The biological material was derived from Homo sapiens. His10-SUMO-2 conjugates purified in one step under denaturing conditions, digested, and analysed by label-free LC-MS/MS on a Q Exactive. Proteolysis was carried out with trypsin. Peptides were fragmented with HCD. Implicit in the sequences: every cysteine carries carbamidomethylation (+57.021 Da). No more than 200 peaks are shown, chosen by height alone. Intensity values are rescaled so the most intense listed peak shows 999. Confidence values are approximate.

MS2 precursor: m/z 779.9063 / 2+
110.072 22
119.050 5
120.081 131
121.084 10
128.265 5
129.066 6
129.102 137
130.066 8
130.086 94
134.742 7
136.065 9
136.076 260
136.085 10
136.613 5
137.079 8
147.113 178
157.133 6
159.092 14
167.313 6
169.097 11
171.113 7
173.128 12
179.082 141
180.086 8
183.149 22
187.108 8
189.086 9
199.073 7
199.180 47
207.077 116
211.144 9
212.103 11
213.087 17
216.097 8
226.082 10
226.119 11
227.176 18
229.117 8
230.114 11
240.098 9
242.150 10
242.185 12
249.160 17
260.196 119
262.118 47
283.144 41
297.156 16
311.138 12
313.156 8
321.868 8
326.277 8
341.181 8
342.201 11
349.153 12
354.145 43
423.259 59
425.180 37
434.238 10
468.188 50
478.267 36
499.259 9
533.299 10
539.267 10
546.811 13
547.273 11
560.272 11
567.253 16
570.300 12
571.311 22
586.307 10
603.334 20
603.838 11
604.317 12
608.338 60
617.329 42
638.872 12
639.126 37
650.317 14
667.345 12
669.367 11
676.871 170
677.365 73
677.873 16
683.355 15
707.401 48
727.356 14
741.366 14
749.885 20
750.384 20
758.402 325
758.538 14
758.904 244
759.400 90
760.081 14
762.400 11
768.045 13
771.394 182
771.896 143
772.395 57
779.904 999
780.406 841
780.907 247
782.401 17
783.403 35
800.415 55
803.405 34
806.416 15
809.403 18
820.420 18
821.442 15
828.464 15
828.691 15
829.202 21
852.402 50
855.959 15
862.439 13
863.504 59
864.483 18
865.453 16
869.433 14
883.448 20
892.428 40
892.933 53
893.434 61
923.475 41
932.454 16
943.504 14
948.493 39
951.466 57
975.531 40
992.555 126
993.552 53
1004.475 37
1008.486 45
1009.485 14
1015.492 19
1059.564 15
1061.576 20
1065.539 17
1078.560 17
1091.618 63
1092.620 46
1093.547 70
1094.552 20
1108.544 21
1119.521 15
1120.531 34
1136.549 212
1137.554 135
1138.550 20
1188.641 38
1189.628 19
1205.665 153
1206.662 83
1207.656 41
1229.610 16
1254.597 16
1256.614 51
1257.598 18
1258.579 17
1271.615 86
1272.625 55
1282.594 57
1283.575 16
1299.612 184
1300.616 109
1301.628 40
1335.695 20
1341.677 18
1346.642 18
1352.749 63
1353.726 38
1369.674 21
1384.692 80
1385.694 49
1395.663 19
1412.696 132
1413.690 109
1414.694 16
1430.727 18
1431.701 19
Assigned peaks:
| m/z | ion |
|---|---|
| 120.08 | immonium F |
| 121.08 | immonium F iso1 |
| 129.10 | y_1-18 |
| 130.09 | y_1-17 |
| 136.08 | immonium Y |
| 137.08 | immonium Y iso1 |
| 147.11 | y_1 |
| 179.08 | a_1 |
| 180.09 | a_1 iso1 |
| 207.08 | b_1 |
| 229.12 | internal VE |
| 242.19 | y_2-18 |
| 260.20 | y_2 |
| 262.12 | internal FN |
| 349.15 | internal GQY |
| 354.15 | b_2 |
| 423.26 | y_3 |
| 468.19 | b_3 |
| 499.26 | internal NVER |
| 560.27 | b_9-17(2+) |
| 567.25 | b_4 |
| 603.33 | y_10(2+) |
| 603.84 | y_10(2+) iso1 |
| 608.34 | y_5 |
| 650.32 | b_10(2+) |
| 676.87 | y_11(2+) |
| 707.40 | y_6 |
| 771.39 | prec-17(2+) |
| 771.90 | prec-17(2+) iso1 |
| 772.40 | prec-17(2+) iso2 |
| 779.90 | prec(2+) |
| 780.41 | prec(2+) iso1 |
| 780.91 | prec(2+) iso2 |
| 852.40 | b_6 |
| 863.50 | y_7 |
| 923.48 | a_7 |
| 951.47 | b_7 |
| 975.53 | y_8-17 |
| 992.56 | y_8 |
| 993.55 | y_8 iso1 |
| 1008.49 | b_8 |
| 1009.49 | b_8 iso1 |
| 1091.62 | y_9 |
| 1092.62 | y_9 iso1 |
| 1119.52 | b_9-17 |
| 1136.55 | b_9 |
| 1137.55 | b_9 iso1 |
| 1138.55 | b_9 iso2 |
| 1188.64 | y_10-17 |
| 1205.67 | y_10 |
| 1206.66 | y_10 iso1 |
| 1207.66 | y_10 iso2 |
| 1271.62 | a_10 |
| 1272.63 | a_10 iso1 |
| 1282.59 | b_10-17 |
| 1299.61 | b_10 |
| 1300.62 | b_10 iso1 |
| 1301.63 | b_10 iso2 |
| 1335.70 | y_11-17 |
| 1352.75 | y_11 |
| 1395.66 | b_11-17 |
| 1412.70 | b_11 |
| 1413.69 | b_11 iso1 |
| 1414.69 | b_11 iso2 |
Rank 1: [Carbamyl]-YFNVERVGQYLK (prob. 99%)
Modifications: carbamylation on the N-terminus | Share of listed intensity explained: 69% | Source protein: Anaphase-promoting complex subunit 4 (ANAPC4, Q9UJX5) | Position in protein: 469-480 | Taxon: Homo sapiens | Precursor neutral mass: 1557.798 Da